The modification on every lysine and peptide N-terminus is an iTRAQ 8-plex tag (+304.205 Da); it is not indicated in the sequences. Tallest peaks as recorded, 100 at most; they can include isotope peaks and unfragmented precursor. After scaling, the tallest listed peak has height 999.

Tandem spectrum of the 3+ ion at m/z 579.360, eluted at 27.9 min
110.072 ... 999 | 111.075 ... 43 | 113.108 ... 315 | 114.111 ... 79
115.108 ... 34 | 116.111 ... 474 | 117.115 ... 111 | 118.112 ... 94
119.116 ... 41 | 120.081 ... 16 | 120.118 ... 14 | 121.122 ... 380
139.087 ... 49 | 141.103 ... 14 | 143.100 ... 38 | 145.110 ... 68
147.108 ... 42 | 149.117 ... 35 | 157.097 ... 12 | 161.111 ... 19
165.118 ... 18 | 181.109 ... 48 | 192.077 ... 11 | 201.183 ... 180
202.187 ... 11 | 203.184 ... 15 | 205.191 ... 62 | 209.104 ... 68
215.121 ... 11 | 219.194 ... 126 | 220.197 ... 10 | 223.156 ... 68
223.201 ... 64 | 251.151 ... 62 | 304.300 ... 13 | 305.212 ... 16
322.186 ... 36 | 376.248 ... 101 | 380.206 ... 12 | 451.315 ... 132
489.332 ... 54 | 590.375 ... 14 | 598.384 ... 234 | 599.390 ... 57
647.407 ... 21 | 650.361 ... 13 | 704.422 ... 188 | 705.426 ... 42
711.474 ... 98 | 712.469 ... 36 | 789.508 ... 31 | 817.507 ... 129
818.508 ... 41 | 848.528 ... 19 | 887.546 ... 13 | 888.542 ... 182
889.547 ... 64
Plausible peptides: {"ALTGGIAHLFK": "confident"}
PTMs: only the fixed ones
Elemental formula: C67[13C]14H134N20[15N]2O19
Calculated mass: 1735.0606 Da
Intensity explained: 83%
Bonds covered: 10 of 10
Residues the ladder does not order: none
Assigned peaks:
451.315	y1
598.384	y2
711.474	y3
848.528	y4
376.248	b1
489.332	b2
590.375	b3
647.407	b4
704.422	b5
817.507	b6
888.542	b7
789.508	a6
181.109	int(AH-CO)
209.104	int(AH)
223.156	int(HL-CO)
251.151	int(HL)
322.186	int(IAH)
110.072	imm(H)
305.212	cleaved tag
113.108	reporter ion
114.111	reporter ion
115.108	reporter ion
116.111	reporter ion
117.115	reporter ion
118.112	reporter ion
119.116	reporter ion
120.118	reporter ion
121.122	reporter ion
111.075	imm(H) iso1
599.390	y2 iso1
705.426	b5 iso1
818.508	b6 iso1
889.547	b7 iso1

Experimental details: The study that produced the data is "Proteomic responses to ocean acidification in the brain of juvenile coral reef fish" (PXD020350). The biological material was derived from Acanthochromis polyacanthus. Sample conditions: material: whole brain; time: juvenile, 5 weeks old; extract: protein, tryptic peptides, SCX fractionated; mixed channels: control and elevated CO2 (short-term, long-term, inter-generational) for sensitive and tolerant parental phenotypes. The digest was prepared with trypsin. Measured on Q Exactive HF.